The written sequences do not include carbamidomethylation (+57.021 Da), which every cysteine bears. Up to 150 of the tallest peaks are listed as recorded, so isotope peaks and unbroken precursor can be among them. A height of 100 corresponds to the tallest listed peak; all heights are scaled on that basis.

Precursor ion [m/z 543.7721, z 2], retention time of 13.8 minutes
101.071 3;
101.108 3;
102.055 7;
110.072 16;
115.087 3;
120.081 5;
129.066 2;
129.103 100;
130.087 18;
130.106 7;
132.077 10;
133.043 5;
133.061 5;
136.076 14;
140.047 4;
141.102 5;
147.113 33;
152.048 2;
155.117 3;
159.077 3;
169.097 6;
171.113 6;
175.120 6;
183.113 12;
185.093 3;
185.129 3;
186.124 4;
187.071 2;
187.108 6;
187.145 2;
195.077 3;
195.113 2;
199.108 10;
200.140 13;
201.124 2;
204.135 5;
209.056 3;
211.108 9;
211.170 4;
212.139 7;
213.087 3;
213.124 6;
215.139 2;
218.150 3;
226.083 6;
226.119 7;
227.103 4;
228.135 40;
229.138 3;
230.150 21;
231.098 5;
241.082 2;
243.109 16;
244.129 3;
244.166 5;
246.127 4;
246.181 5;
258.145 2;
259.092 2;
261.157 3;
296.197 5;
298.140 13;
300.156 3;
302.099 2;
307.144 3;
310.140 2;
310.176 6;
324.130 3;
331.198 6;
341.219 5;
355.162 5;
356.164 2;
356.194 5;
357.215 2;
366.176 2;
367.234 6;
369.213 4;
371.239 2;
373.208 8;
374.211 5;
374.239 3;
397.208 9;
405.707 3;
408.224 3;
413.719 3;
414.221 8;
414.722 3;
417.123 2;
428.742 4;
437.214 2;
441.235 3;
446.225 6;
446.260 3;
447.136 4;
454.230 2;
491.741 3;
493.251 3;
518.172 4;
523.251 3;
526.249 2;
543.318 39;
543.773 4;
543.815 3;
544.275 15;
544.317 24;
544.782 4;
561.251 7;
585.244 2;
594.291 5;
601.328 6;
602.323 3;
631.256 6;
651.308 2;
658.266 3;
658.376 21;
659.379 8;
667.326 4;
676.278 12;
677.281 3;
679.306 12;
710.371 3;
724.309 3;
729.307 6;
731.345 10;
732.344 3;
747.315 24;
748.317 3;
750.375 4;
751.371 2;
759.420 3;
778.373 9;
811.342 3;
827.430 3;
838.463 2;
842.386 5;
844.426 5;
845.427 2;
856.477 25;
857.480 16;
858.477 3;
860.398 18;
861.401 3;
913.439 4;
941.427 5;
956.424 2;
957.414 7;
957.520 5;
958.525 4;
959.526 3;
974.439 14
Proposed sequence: NQIHADFNK - very strong
Formula: C47H71N15O15; Precursor mass error: +3.9 ppm; Intensity explained: 26%; Source protein: Uncharacterized protein LOC116305247 (LOC116305247, A0A6P8IUJ8); Protein positions: 66-74; Neutral mass: 1085.530 Da; Order not fixed by the main ion series: N1-Q2
Fragment assignments: y1 = 147.113, y2 = 261.157, y3 = 408.224, y4 = 523.251, y5 = 594.291, y6 = 731.345, y6^2 = 366.176, y7 = 844.426, b2 = 243.109, b3 = 356.194, b4 = 493.251, b6 = 679.306, y1-H2O = 129.103, y1-NH3 = 130.087, y2-NH3 = 244.129, y7-H2O^2 = 413.719, b2-NH3 = 226.083, precursor^2 = 543.773, imm(Q) = 101.071, imm(K) = 101.108, imm(H) = 110.072, imm(F) = 120.081, y1-H2O+i = 130.106, y6+i = 732.344, y7+i = 845.427

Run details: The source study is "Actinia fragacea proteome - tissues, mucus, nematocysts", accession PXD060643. The sample was obtained from Actinia fragacea. Experimental condition: extract: SDT buffer protein extract, trypsin digest. Proteolysis was carried out with trypsin. Data were collected with HCD fragmentation on Q Exactive HF.